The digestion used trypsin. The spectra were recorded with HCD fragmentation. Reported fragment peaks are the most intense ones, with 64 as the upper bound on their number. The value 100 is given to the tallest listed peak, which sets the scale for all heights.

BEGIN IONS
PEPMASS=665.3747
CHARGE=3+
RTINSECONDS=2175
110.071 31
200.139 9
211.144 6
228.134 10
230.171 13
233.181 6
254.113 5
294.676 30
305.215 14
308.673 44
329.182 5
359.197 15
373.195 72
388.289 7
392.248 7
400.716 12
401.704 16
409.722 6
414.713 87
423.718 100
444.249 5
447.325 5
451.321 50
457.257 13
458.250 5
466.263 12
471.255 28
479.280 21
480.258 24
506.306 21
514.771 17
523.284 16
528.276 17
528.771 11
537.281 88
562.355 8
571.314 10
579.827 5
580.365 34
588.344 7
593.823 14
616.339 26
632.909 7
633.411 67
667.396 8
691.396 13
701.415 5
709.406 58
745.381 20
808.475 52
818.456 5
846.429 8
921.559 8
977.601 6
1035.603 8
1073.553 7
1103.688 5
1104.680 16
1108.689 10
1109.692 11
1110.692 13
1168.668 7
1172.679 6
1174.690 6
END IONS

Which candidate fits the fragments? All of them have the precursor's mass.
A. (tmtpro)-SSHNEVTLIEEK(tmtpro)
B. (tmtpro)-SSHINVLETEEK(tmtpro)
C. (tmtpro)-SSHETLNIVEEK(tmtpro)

C; (tmtpro)-SSHETLNIVEEK(tmtpro).

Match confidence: very high
Peak annotations:
mz,ion
423.718,b5++
537.281,b7++
414.713,b5-H2O++
373.195,b4++
709.406,y3
808.475,y4
451.321,y1
308.673,b3++
580.365,y2
110.071,imm H
471.255,b6-H2O++
616.339,b3
480.258,b6++
479.280,b2
745.381,b4
528.276,b7-H2O++
305.215,intact tag
593.823,b8++
691.396,y3-H2O
528.771,b7-NH3++
228.134,int(LN)
200.139,int(LN-CO)
1035.603,y6
846.429,b5
921.559,y5
562.355,y2-H2O
1073.553,b7
392.248,b1
588.344,a3
329.182,int(TLN)